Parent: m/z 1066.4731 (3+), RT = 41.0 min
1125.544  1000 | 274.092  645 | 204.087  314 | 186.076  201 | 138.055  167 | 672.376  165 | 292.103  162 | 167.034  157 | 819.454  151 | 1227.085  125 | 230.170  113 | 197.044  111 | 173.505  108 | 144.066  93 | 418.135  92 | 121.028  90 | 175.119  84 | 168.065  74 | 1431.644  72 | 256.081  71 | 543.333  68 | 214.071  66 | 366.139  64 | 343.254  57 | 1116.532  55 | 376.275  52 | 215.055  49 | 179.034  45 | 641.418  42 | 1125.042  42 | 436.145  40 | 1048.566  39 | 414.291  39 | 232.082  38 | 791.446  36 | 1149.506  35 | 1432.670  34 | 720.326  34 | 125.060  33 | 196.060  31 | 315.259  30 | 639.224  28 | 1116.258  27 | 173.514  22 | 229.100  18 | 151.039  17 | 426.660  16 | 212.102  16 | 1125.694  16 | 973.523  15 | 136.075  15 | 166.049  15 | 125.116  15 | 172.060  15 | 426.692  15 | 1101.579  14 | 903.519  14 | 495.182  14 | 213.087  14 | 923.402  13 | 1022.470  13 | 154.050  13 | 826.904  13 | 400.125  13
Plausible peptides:
- [TMT6plex]-LAEEFPGQSQDVTGGSQDR with O-linked sugar of composition HexNAc1Hex1NeuAc2 (+947.323 Da) (unlocalised) (high)
Measured neutral mass: 3196.397 Da
Identified fragments:
ion	m/z
ox HexNAc fragment	138.06
ox HexNAc fragment	144.07
ox HexNAc-2H2O	168.07
y1+	175.12
ox HexNAc-H2O	186.08
ox HexNAc	204.09
cleaved tag	230.17
ox NeuAc-H2O	274.09
ox NeuAc	292.10
a1+	315.26
b1+	343.25
ox HexHexNAc	366.14
b2+	414.29
b3+	543.33
b4+	672.38
y7+	720.33
b7+	973.52
b8+	1101.58
Y0++	1125.54
y11+	1149.51
Y1++	1227.09
y14+	1431.64

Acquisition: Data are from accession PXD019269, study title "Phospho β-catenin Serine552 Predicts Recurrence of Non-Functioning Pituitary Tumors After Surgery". The sample material stems from Homo sapiens. SDS lysis of frozen tumour tissue, pooling per subgroup, trypsin digestion, TMT 4-plex labelling, basic pH RP fractionation into 12 fractions, TiO2 phosphopeptide enrichment; nanoLC-MS/MS on Orbitrap Fusion/Velos, HCD, data-dependent. Conditions of this sample: material: pituitary tumour tissue; clinical group: non-functioning pituitary tumour; extract: TiO2 phosphopeptide enrichment; tmt channels: non-invasive/non-recurrent (126), invasive (127, 129), recurrent (130); fraction: bRPLC fraction 8. The proteins underwent trypsin digestion. Fragment ions were generated by HCD.